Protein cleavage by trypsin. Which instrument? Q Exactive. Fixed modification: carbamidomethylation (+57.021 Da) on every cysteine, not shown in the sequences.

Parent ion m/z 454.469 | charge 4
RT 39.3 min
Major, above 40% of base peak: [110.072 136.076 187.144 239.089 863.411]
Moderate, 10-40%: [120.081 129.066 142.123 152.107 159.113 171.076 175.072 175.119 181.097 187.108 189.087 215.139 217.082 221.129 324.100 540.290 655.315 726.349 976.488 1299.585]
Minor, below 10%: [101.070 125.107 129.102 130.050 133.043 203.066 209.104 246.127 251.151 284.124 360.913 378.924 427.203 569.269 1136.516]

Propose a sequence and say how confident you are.
LTDSVYCIHADIHDR
Probability correct: 0.99
Not ruled out: -

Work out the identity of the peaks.
- 110.072: imm. H
- 133.043: imm. C(cam)
- 136.076: imm. Y
- 159.113: int SV-CO
- 175.072: int DS-CO
- 175.119: y(1)
- 187.108: int SV
- 187.144: a(2)
- 189.087: int TD-CO
- 203.066: int DS
- 209.104: int HA
- 215.139: b(2)
- 217.082: int TD
- 251.151: int IH
- 324.100: int YC
- 427.203: y(3)
- 540.290: y(4)
- 655.315: y(5)
- 726.349: y(6)
- 863.411: y(7)
- 976.488: y(8)
- 1136.516: y(9)
- 1299.585: y(10)

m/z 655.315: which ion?
The ion observed at m/z 655.315 is y(5). It represents the last 5 residues (DIHDR), charge 1+.

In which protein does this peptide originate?
FprA family A-type flavoprotein (FUT82_10555, A0AAE6IUG6, Treponema phagedenis), residues 6 to 20; it is shared, with other genes numbering 1.

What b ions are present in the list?
b2.

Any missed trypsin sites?
No missed sites.